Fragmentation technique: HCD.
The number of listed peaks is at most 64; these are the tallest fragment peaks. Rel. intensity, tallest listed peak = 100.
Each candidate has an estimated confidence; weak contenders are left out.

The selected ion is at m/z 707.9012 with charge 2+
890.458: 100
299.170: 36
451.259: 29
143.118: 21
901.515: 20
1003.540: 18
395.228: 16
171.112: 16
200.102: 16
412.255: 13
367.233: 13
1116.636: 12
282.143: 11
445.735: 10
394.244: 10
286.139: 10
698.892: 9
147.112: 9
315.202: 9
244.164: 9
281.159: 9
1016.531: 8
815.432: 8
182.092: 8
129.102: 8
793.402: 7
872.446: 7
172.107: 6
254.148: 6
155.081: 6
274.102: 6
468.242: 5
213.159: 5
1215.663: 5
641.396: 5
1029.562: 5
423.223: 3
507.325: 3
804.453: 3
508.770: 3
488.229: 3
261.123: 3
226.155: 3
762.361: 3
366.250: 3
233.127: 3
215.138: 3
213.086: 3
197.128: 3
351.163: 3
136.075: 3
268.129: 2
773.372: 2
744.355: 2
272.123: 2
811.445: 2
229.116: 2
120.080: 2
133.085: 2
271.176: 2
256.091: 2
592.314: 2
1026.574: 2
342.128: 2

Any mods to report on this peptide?
Negative.

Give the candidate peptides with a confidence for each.
QAVIIPPEVTGYK, probability 0.99

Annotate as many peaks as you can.
890.458	y8
299.170	b3
143.118	internal AV-CO
1003.540	y9
395.228	b4-NH3
171.112	internal AV
200.102	b2
412.255	b4
1116.636	y10
282.143	b3-NH3
445.735	y8++
394.244	b4-H2O
698.892	parent-H2O++
147.112	y1
281.159	b3-H2O
182.092	b2-H2O
129.102	y1-H2O
793.402	y7
872.446	y8-H2O
172.107	a2
468.242	y4
213.159	internal VI
423.223	internal PPEV
507.325	b5-H2O
136.075	Imm-Y
229.116	internal EV
271.176	a3

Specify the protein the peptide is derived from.
Endosome/lysosome-associated apoptosis and autophagy regulator 1 (ELAPOR1, Q6UXG2), residues 740 to 752.